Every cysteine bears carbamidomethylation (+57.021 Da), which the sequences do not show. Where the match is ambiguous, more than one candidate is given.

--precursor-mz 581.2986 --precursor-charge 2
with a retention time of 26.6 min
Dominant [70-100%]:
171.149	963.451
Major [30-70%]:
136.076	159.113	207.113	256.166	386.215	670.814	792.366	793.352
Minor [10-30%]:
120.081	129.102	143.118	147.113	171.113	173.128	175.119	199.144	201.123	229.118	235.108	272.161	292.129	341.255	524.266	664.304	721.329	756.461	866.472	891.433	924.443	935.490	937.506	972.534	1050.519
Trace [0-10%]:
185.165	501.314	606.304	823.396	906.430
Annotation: y1 +R (175.119) | y3 +PN (386.215) | y5 +YD (664.304) | y6 +E (793.352) | y7 +I (906.430) | b3 +IAA (256.166) | Imm-Y (136.076)
Assignment: IAAIEYDPNR
Est. probability: 99%
Other candidates: none in contention
Calculated mass: 1160.5826 Da
Error: +0.1 ppm
Share of listed intensity explained: 25%
Bond coverage: 5 of 9
Order not shown by the fragments: I1-A3, Y6-D7, P8-N9

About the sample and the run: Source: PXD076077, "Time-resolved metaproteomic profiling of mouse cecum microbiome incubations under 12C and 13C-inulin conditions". Digestion: trypsin. Spectra were recorded on Orbitrap Fusion using HCD fragmentation.